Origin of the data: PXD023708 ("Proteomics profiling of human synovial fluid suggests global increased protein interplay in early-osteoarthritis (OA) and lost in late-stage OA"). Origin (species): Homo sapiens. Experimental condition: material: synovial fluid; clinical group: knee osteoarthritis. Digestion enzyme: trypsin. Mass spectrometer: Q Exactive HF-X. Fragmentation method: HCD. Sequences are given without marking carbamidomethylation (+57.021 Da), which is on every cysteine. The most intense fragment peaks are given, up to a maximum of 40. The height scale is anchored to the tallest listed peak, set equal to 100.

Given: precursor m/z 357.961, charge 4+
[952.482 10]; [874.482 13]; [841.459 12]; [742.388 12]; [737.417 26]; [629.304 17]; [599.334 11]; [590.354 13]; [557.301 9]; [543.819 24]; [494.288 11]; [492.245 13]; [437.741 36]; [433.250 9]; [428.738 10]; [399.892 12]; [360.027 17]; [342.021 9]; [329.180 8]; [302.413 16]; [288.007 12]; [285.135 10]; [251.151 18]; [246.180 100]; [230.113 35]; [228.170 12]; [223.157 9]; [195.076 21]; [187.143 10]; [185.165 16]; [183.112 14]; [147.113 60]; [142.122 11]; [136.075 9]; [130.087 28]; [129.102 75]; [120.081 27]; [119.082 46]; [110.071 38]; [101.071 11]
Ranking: {"ITQVLHFTKDVK": 0.99}
Modified residues: none | Chemical formula: C66H109N17O18 | Calculated mass: 1427.8136 Da | Bond coverage: 7 of 11 | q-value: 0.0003 | Observed mass: 1427.815 Da | Order taken from the database: I1-Q3, T8-D10
Peak identities:
101.071: Q immonium
110.071: H immonium
120.081: F immonium
129.102: y1-H2O
130.087: y1-NH3
147.113: y1
187.143: a2
223.157: internal-LH-CO
228.170: y2-H2O
230.113: internal-TQ
246.180: y2
251.151: internal-LH
285.135: internal-HF
329.180: internal-TQV
428.738: y7-H2O++
437.741: y7++
492.245: internal-FTKD
494.288: y8++
543.819: y9++
590.354: y5
599.334: y10-NH3++
737.417: y6
874.482: y7